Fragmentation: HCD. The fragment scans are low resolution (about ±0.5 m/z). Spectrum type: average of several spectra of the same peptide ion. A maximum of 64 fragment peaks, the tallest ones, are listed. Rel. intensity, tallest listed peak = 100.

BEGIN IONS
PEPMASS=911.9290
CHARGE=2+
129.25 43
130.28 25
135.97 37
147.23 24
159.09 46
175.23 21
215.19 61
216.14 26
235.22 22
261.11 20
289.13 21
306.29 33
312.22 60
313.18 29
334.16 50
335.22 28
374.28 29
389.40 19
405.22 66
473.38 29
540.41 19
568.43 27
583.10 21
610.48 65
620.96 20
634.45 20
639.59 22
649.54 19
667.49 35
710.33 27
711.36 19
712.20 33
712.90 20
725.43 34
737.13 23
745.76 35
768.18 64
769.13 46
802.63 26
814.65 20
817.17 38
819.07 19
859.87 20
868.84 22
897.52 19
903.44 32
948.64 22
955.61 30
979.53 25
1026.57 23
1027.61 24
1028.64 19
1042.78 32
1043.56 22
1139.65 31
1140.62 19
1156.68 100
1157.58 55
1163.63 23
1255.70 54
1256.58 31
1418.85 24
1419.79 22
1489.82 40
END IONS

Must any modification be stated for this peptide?
Nope.

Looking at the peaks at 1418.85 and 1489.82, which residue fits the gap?
The gap equals 70.97 and corresponds to alanine (A), which has a residue mass of 71.04.

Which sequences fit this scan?
WFAYVNSTEDHVQAR (prob. 99%)

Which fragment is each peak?
1156.68 y10+, 405.22 b3+, 610.48 y5+, 1157.58 y10+ 13C, 1255.70 y11+, 334.16 b2+, 1489.82 y13+, 667.49 b5+, 745.76 y13++, 725.43 y6+, 306.29 a2+, 1042.78 y9+, 1139.65 y10-NH3+, 1256.58 y11+ 13C, 955.61 y8+, 374.28 y3+, 473.38 y4+, 568.43 b4+, 1418.85 y12+, 1419.79 y12+ 13C, 175.23 y1+, 1140.62 y10-NH3+ 13C, 819.07 y14++, 649.54 b5-H2O+, 540.41 a4+

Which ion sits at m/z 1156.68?
The peak at m/z 1156.68 is y10+: the last 10 residues (NSTEDHVQAR), charge 1+.

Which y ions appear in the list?
y1, y3, y4, y5, y6, y8, y9, y10, y11, y12, y13 and y14.

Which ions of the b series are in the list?
b2, b3, b4 and b5.

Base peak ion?
m/z 1156.68 is due to y10+, that is, the last 10 residues (NSTEDHVQAR), charge 1+.